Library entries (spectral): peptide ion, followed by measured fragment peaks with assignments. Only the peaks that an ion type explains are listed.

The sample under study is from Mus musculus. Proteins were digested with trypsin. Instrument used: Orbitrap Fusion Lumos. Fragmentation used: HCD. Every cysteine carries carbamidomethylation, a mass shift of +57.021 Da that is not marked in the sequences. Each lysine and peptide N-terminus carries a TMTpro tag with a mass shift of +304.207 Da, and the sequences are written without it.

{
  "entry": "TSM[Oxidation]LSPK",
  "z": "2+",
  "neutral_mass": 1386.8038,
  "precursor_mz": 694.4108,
  "mz": [305.215,406.263,451.321,493.295,548.374,576.333,635.405,640.329,662.411,689.417,748.494,753.419,776.450,831.529,840.449,918.557,982.556],
  "rel_int": [75,55,86,36,380,33,143,52,999,41,29,28,152,35,74,38,26],
  "annotation": ["whole tag","b1","y1","b2","y2","b3-CH4SO","y3","b3","p-CH4SO 2+","b4-CH4SO","y4","b4","b5-CH4SO","y5-CH4SO","b5","y6-CH4SO","y6"]
}
How sure: 99%